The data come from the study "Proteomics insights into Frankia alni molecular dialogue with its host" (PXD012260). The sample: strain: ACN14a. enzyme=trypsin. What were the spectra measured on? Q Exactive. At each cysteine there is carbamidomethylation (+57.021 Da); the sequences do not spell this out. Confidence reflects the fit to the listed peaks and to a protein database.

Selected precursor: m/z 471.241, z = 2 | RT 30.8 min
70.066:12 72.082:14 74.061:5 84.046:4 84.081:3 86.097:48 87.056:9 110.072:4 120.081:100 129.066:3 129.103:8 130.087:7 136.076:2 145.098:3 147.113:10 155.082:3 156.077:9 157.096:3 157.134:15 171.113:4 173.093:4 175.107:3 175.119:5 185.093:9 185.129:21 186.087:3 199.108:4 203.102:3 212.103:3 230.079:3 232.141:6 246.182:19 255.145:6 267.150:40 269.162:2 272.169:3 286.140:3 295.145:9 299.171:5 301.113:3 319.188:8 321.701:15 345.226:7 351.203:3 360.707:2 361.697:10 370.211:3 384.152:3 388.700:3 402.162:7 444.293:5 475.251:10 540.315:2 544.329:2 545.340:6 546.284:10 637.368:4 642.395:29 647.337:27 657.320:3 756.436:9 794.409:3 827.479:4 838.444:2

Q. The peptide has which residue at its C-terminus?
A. Lysine (K).

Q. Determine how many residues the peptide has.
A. Residue count: 9.

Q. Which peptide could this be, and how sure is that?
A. {"FFTAGGDVK": "almost certain, 99%"}

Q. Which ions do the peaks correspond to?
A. 72.082 imm. V, 74.061 imm. T, 84.081 imm. K-NH3, 120.081 imm. F, 129.066 internal AG, 129.103 y1-H2O+, 130.087 y1-NH3+, 145.098 internal TA-CO, 147.113 y1+, 155.082 internal TA-H2O, 173.093 internal TA, 186.087 internal AGG, 230.079 internal GGD, 246.182 y2+, 267.150 a2+, 295.145 b2+, 301.113 internal AGGD, 388.700 y8-H2O++, 475.251 y5+, 546.284 y6+, 647.337 y7+, 794.409 y8+
Further peaks fit a co-eluting peptide: IANPTVLGR, 2+, precursor 470.78. Ions: 175.119 y1+, 185.129 b2+, 232.141 y2+, 299.171 b3+, 345.226 y3+, 444.293 y4+, 545.340 y5+, 642.395 y6+, 756.436 y7+, 827.479 y8+